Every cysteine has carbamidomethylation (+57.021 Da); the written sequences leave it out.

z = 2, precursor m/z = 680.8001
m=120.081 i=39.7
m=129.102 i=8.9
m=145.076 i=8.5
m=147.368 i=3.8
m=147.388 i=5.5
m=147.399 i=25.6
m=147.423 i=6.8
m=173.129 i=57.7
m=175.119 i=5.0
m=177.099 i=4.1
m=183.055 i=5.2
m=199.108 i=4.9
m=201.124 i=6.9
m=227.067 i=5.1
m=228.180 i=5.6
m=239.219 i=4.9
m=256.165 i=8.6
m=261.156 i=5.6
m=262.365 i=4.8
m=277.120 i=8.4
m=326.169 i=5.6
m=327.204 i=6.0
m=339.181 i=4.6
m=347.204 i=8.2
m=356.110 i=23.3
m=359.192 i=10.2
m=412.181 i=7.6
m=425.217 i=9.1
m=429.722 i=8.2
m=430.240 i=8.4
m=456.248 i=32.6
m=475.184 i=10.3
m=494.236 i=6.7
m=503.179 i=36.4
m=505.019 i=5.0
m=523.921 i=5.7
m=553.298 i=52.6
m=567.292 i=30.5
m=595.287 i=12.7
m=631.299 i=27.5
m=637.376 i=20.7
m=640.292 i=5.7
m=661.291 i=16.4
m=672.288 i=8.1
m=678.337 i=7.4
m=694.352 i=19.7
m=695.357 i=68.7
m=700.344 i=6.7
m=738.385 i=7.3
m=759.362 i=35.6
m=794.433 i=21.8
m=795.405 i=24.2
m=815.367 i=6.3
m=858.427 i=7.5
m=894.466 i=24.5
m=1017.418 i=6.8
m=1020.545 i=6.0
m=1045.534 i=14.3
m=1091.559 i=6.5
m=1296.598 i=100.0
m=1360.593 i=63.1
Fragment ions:
120.081: imm F
175.119: y1
227.067: b2
347.204: y3
356.110: b3
430.240: y4-CH4SO
475.184: a4
494.236: y4
503.179: b4
631.299: y5
672.288: precursor-NH3++
695.357: y6-CH4SO
759.362: y6
794.433: y7-CH4SO
858.427: y7
1360.593: precursor
Best candidate: [Gln->pyro-Glu]-QDEFVQHM[Oxidation]TAR, 99%
Theoretical neutral mass: 1359.5877 Da
Error: -1.5 ppm
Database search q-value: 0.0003
Stretches of unproven order: Q1-D2, T9-A10

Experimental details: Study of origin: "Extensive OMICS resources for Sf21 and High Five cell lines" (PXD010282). The study covers Spodoptera frugiperda and Trichoplusia ni. Sample details: strain: High Five; material: cells; extract: tryptic peptides, high pH reversed-phase prefractionated; method: MaxQuant Andromeda peak list, HCD FTMS. Protease used: trypsin. Multiply charged fragments may be listed at their singly charged m/z, since the data were charge-deconvoluted.